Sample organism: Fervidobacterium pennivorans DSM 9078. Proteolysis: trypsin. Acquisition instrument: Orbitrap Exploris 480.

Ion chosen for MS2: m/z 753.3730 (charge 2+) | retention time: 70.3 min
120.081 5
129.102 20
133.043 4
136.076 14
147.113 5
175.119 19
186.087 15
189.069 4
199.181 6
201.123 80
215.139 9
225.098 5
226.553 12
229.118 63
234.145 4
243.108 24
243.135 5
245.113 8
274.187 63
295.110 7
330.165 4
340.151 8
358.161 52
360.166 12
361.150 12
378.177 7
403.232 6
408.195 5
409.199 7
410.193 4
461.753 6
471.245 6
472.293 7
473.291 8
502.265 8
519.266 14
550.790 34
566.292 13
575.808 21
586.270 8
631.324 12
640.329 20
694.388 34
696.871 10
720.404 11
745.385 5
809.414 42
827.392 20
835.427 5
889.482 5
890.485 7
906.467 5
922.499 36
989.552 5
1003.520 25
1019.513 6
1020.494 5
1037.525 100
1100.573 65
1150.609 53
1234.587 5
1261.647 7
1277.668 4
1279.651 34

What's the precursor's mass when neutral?
1504.731 Da, obtained as 2 × (m/z − 1.00728).

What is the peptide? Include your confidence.
ANGYPPADAFIDVR
Confidence: 99%

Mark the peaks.
y1 (175.12), y2 (274.19), y6 (720.40), y7 (835.43), y8 (906.47), y9 (1003.52), y9++ (502.27), y10 (1100.57), y10++ (550.79), b2 (186.09), b3 (243.11), b3-H2O (225.10), imm(F) (120.08), imm(Y) (136.08)

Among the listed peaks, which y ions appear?
y1, y2, y6, y7, y8, y9 and y10.

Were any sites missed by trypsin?
No site was missed.

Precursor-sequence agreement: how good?
The mass error is +0.3 ppm, as the calculated m/z is 753.3728.